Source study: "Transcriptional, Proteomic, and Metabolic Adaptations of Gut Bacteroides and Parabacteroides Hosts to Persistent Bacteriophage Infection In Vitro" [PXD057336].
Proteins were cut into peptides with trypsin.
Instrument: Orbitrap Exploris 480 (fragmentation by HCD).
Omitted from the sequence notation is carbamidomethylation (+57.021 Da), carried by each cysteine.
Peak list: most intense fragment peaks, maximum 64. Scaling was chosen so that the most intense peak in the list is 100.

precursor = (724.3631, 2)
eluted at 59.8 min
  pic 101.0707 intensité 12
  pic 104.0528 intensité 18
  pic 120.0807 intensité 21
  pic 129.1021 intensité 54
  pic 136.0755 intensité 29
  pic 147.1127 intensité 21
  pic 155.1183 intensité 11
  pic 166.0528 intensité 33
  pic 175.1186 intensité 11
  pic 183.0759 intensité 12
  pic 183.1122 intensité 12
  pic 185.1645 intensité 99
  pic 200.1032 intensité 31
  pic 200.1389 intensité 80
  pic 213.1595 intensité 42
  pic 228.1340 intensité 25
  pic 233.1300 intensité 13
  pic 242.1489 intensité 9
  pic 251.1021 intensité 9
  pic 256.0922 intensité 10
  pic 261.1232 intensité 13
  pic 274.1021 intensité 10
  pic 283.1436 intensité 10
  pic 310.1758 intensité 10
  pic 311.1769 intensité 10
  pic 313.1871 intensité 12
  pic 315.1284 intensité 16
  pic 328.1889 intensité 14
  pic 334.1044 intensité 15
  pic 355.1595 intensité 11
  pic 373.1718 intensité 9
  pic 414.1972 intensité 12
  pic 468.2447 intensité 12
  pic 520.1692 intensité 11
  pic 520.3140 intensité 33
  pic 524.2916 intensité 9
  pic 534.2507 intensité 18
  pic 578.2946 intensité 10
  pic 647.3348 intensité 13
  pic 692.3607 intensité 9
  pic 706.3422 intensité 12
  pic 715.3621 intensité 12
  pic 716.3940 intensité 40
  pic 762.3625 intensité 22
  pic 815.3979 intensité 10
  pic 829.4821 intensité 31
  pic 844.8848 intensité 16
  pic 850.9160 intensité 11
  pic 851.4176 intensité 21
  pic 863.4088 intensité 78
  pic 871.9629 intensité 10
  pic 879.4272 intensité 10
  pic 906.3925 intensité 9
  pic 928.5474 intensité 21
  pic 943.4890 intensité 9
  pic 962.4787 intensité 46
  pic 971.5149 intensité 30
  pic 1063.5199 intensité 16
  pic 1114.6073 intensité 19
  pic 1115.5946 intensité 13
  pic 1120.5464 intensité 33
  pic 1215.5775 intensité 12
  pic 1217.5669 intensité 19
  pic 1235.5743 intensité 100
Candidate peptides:
* VLDGTVTDLSDANK	firm, 99%
PTMs: none; Molecular formula: C60H102N16O25; Monoisotopic mass: 1446.7202 Da; Precursor mass error: -5.9 ppm; Matched intensity: 45%; Bonds covered: 9 of 13; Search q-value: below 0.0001; Order taken from the database: V1-L2, S10-N13
Marked peaks:
y12 1235.57
a2 185.16
y8 863.41
y1-18 129.10
y9 962.48
b2 213.16
y11 1120.55
y7 762.36
y1 147.11
y12-18 1217.57
y5 534.25
y10 1063.52
b3 328.19
y6 647.33
b5-18 468.24
prec-18^2 715.36
b3-18 310.18
int(DGT-18) 256.09
int(DGT) 274.10
y7-17^2 373.17